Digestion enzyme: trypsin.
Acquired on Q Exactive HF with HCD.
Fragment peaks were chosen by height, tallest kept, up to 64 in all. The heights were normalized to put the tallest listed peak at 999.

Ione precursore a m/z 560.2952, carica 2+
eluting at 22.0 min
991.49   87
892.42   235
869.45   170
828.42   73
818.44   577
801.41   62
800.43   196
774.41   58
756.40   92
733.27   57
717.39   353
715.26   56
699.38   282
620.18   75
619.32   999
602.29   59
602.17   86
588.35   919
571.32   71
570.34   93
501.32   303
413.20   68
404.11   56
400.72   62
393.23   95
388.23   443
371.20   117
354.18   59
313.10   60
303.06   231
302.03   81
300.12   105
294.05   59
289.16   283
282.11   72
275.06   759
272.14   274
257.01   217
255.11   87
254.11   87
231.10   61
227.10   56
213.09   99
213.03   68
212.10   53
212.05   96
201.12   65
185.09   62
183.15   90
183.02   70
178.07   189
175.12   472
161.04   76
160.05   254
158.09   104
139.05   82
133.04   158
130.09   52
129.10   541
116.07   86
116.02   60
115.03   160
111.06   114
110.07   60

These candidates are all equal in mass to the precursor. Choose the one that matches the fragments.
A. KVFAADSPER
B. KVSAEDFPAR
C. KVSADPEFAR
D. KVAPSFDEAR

C, i.e. KVSADPEFAR. The b and y ion matches total 3 for A, 3 for B, 5 for C and 3 for D.

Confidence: 99%
Matched peaks:
158.09  y(1)-NH3+
175.12  y(1)+
393.23  y(3)+
602.29  y(5)-NH3+
619.32  y(5)+
892.42  y(8)+
991.49  y(9)+